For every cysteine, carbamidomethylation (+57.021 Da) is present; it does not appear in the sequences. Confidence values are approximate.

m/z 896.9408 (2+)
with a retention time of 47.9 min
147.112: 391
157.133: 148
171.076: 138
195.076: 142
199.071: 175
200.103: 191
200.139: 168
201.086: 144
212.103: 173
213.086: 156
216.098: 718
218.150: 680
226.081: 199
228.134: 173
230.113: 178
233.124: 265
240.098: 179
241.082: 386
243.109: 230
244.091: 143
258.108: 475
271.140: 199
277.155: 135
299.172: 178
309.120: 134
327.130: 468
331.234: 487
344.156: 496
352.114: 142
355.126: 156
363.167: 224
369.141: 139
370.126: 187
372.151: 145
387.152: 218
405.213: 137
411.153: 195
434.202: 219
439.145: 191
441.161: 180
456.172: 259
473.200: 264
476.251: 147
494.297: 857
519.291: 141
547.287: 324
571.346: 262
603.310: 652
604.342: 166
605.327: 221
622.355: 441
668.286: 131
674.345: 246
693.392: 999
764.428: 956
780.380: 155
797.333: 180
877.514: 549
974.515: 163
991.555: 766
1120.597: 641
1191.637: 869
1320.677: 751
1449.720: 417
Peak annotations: nothing assigned
Top candidate: unassigned
Observed mass: 1791.867 Da

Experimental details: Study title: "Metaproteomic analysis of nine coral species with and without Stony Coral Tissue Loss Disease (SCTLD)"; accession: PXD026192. Sample details: organism: Dichocoenia stokesii; material: coral nubbin (tissue with skeleton). Protein cleavage by trypsin. MS used: Orbitrap Fusion Lumos.